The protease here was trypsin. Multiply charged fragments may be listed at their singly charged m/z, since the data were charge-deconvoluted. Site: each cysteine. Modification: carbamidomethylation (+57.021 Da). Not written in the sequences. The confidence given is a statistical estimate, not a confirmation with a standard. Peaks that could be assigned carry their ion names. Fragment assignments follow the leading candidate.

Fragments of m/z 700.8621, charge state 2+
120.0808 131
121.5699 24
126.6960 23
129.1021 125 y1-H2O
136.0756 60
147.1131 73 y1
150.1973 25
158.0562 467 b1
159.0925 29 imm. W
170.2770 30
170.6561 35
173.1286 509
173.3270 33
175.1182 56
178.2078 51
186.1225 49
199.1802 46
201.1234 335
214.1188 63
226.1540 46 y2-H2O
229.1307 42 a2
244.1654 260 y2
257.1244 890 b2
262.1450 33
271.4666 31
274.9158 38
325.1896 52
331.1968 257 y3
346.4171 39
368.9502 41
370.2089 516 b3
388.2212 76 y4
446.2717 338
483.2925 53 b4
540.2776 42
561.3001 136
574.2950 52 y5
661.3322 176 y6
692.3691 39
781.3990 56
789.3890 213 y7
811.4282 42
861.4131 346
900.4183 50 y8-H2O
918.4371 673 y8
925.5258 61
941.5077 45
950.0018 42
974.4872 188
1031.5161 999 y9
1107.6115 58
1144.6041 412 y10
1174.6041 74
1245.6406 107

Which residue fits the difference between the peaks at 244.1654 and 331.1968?
The residue mass of serine (S) is 87.0320, which matches the gap of 87.0314.

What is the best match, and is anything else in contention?
* (+43.01)-NVILEQSWGSPK: fairly high

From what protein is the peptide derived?
Heat shock protein 60 (Hsp60, A0A2H1WYZ7, Spodoptera frugiperda), residues 59 to 70 (not unique: other genes encoding it, 2).

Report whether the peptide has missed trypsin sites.
There are none.